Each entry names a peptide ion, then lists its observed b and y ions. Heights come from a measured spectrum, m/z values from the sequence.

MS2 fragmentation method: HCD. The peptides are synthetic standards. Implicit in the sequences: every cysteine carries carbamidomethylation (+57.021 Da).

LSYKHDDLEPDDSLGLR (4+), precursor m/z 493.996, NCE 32
m/z=175.119 height=160 label=y1
m/z=201.123 height=70 label=b2
m/z=229.658 height=40 label=y4++
m/z=288.203 height=50 label=y2
m/z=345.224 height=1000 label=y3
m/z=430.201 height=60 label=b7++
m/z=458.309 height=270 label=y4
m/z=486.743 height=60 label=b8++
m/z=537.265 height=50 label=y14+++
m/z=545.341 height=130 label=y5
m/z=551.264 height=260 label=b9++
m/z=599.791 height=30 label=b10++
m/z=600.288 height=10 label=b16+++
m/z=629.341 height=10 label=b5
m/z=657.304 height=80 label=b11++
m/z=660.367 height=70 label=y6
m/z=714.818 height=100 label=b12++
m/z=744.367 height=20 label=b6
m/z=758.334 height=70 label=b13++
m/z=859.394 height=40 label=b7
m/z=972.479 height=40 label=b8
m/z=1101.521 height=170 label=b9

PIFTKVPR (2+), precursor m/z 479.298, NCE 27
m/z=175.119 height=50 label=y1
m/z=211.144 height=440 label=b2
m/z=272.172 height=50 label=y2
m/z=358.213 height=50 label=b3
m/z=371.240 height=90 label=y3
m/z=374.229 height=530 label=y6++
m/z=430.771 height=80 label=y7++
m/z=459.260 height=70 label=b4
m/z=499.335 height=70 label=y4
m/z=600.383 height=330 label=y5
m/z=747.451 height=1000 label=y6
m/z=860.535 height=70 label=y7

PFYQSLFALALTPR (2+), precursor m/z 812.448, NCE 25
m/z=245.128 height=400 label=b2
m/z=272.172 height=220 label=y2
m/z=373.219 height=270 label=y3
m/z=408.192 height=260 label=b3
m/z=486.303 height=150 label=y4
m/z=536.250 height=320 label=b4
m/z=557.341 height=260 label=y5
m/z=670.425 height=210 label=y6
m/z=690.388 height=260 label=y12++
m/z=736.366 height=220 label=b6
m/z=741.462 height=320 label=y7
m/z=883.435 height=70 label=b7
m/z=888.530 height=1000 label=y8
m/z=954.472 height=70 label=b8
m/z=1001.614 height=370 label=y9
m/z=1088.646 height=660 label=y10
m/z=1138.593 height=50 label=b10
m/z=1216.705 height=340 label=y11
m/z=1251.677 height=60 label=b11
m/z=1379.768 height=460 label=y12
m/z=1526.837 height=60 label=y13

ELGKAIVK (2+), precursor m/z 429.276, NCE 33
m/z=147.113 height=830 label=y1
m/z=243.134 height=80 label=b2
m/z=246.181 height=330 label=y2
m/z=279.702 height=30 label=y5++
m/z=308.213 height=110 label=y6++
m/z=356.224 height=60 label=b7++
m/z=359.265 height=130 label=y3
m/z=364.755 height=250 label=y7++
m/z=428.250 height=20 label=b4
m/z=430.302 height=330 label=y4
m/z=499.287 height=80 label=b5
m/z=558.397 height=60 label=y5
m/z=612.372 height=110 label=b6
m/z=615.419 height=1000 label=y6
m/z=711.440 height=40 label=b7
m/z=728.503 height=80 label=y7

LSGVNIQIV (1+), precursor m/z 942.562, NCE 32
m/z=118.086 height=100 label=y1
m/z=201.123 height=100 label=b2
m/z=231.170 height=30 label=y2
m/z=258.145 height=140 label=b3
m/z=357.213 height=250 label=b4
m/z=359.229 height=120 label=y3
m/z=471.256 height=1000 label=b5
m/z=584.340 height=680 label=b6
m/z=712.399 height=480 label=b7
m/z=825.483 height=150 label=b8

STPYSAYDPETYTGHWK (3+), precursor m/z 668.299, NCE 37
m/z=147.113 height=280 label=y1
m/z=189.087 height=500 label=b2
m/z=264.140 height=80 label=y4++
m/z=286.140 height=160 label=b3
m/z=314.664 height=40 label=y5++
m/z=333.192 height=730 label=y2
m/z=396.195 height=60 label=y6++
m/z=446.719 height=90 label=y7++
m/z=449.203 height=190 label=b4
m/z=470.251 height=410 label=y3
m/z=527.273 height=630 label=y4
m/z=559.767 height=480 label=y9++
m/z=617.280 height=170 label=y10++
m/z=628.320 height=920 label=y5
m/z=734.331 height=40 label=y12++
m/z=791.383 height=720 label=y6
m/z=892.431 height=1000 label=y7
m/z=1021.474 height=240 label=y8
m/z=1118.526 height=900 label=y9
m/z=1233.553 height=190 label=y10
m/z=1396.617 height=60 label=y11
m/z=1554.686 height=50 label=y13

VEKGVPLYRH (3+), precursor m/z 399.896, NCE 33
m/z=156.077 height=980 label=y1
m/z=229.118 height=80 label=b2
m/z=238.124 height=20 label=y3++
m/z=312.178 height=100 label=y2
m/z=343.193 height=280 label=y5++
m/z=357.213 height=50 label=b3
m/z=414.235 height=160 label=b4
m/z=475.241 height=660 label=y3
m/z=513.303 height=160 label=b5
m/z=588.325 height=390 label=y4
m/z=610.356 height=30 label=b6
m/z=685.378 height=1000 label=y5
m/z=784.446 height=50 label=y6
m/z=841.468 height=240 label=y7

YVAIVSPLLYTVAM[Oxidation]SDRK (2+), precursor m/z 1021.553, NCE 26
m/z=263.139 height=250 label=b2
m/z=334.176 height=667 label=b3
m/z=447.260 height=583 label=b4
m/z=505.273 height=83 label=y4
m/z=546.329 height=250 label=b5
m/z=633.361 height=167 label=b6
m/z=705.376 height=167 label=y12++
m/z=723.345 height=167 label=y6
m/z=748.893 height=333 label=y13++
m/z=798.427 height=333 label=y14++
m/z=854.969 height=250 label=y15++
m/z=890.487 height=500 label=y16++
m/z=923.461 height=83 label=y8
m/z=1086.525 height=250 label=y9
m/z=1409.746 height=1000 label=y12
m/z=1496.778 height=833 label=y13
m/z=1595.846 height=500 label=y14

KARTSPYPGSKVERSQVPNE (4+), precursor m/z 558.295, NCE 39
m/z=148.060 height=800 label=y1
m/z=262.103 height=250 label=y2
m/z=272.664 height=70 label=b5++
m/z=321.190 height=500 label=b6++
m/z=356.240 height=40 label=b3
m/z=359.156 height=580 label=y3
m/z=402.722 height=680 label=b7++
m/z=451.248 height=90 label=b8++
m/z=476.248 height=120 label=y13+++
m/z=479.759 height=80 label=b9++
m/z=523.275 height=80 label=b10++
m/z=544.320 height=200 label=b5
m/z=548.965 height=150 label=b15+++
m/z=587.322 height=150 label=b11++
m/z=591.652 height=870 label=b16+++
m/z=624.674 height=300 label=b17+++
m/z=636.857 height=70 label=b12++
m/z=695.040 height=50 label=b19+++
m/z=713.868 height=50 label=y13++
m/z=779.428 height=40 label=b14++
m/z=804.436 height=1000 label=b7
m/z=822.944 height=160 label=b15++
m/z=886.974 height=690 label=b16++
m/z=936.508 height=150 label=b17++
m/z=958.510 height=100 label=b9
m/z=1045.542 height=60 label=b10

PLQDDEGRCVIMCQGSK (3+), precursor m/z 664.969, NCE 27
m/z=147.113 height=20 label=y1
m/z=211.144 height=230 label=b2
m/z=234.145 height=20 label=y2
m/z=291.166 height=20 label=y3
m/z=339.203 height=90 label=b3
m/z=419.225 height=10 label=y4
m/z=454.230 height=40 label=b4
m/z=536.230 height=20 label=b9++
m/z=569.257 height=50 label=b5
m/z=579.255 height=40 label=y5
m/z=585.764 height=70 label=b10++
m/z=642.306 height=60 label=b11++
m/z=648.305 height=100 label=y11++
m/z=698.299 height=10 label=b6
m/z=707.826 height=20 label=b12++
m/z=710.296 height=90 label=y6
m/z=712.826 height=150 label=y12++
m/z=770.339 height=120 label=y13++
m/z=823.380 height=50 label=y7
m/z=827.853 height=350 label=y14++
m/z=891.882 height=1000 label=y15++
m/z=948.424 height=370 label=y16++

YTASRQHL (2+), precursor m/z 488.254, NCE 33
m/z=132.102 height=20 label=y1
m/z=265.118 height=160 label=b2
m/z=269.161 height=110 label=y2
m/z=356.198 height=130 label=y6++
m/z=397.219 height=20 label=y3
m/z=406.722 height=320 label=y7++
m/z=422.707 height=170 label=b7++
m/z=553.320 height=30 label=y4
m/z=579.289 height=80 label=b5
m/z=640.353 height=300 label=y5
m/z=707.347 height=150 label=b6
m/z=711.390 height=1000 label=y6
m/z=812.437 height=660 label=y7
m/z=844.406 height=100 label=b7

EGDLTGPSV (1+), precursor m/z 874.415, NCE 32
m/z=187.071 height=40 label=b2
m/z=205.118 height=130 label=y2
m/z=302.098 height=300 label=b3
m/z=302.171 height=1000 label=y3
m/z=359.193 height=560 label=y4
m/z=415.182 height=50 label=b4
m/z=460.240 height=310 label=y5
m/z=516.230 height=120 label=b5
m/z=573.251 height=120 label=b6
m/z=573.324 height=30 label=y6
m/z=670.304 height=20 label=b7
m/z=757.336 height=20 label=b8